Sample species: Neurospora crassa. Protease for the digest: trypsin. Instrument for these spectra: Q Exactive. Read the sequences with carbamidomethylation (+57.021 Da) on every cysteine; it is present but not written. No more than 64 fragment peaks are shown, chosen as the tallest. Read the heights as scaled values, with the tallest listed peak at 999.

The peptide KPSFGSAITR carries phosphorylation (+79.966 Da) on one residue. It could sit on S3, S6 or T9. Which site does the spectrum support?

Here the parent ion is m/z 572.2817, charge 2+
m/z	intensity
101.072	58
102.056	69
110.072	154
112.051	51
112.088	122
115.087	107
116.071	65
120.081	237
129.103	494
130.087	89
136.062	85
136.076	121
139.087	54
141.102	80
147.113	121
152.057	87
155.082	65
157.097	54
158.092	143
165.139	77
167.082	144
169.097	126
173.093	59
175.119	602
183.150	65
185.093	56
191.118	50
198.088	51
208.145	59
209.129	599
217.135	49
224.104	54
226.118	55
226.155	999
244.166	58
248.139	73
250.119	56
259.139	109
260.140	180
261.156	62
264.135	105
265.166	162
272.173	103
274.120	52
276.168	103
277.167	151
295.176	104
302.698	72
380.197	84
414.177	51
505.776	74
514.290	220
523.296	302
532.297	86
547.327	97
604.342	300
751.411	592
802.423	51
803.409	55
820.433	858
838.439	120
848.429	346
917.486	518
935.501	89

The modified site is S3, giving KPS(ph)FGSAITR. Checked against y6 at 604.342 and y7 at 751.411: S3 fits, no fit for S6. The signal assigned to y2 at 276.168, y6 at 604.342 and y7 at 751.411 is compatible with S3 and not with T9.

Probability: 99%
Identified fragments:
175.119 y1
276.168 y2
604.342 y6
751.411 y7
226.155 b2
158.092 y1-17
259.139 y2-17
820.433 y8-98
917.486 y9-98
208.145 b2-18
209.129 b2-17
295.176 b3-98
523.296 p-98^2+
112.088 imm R-17
120.081 imm F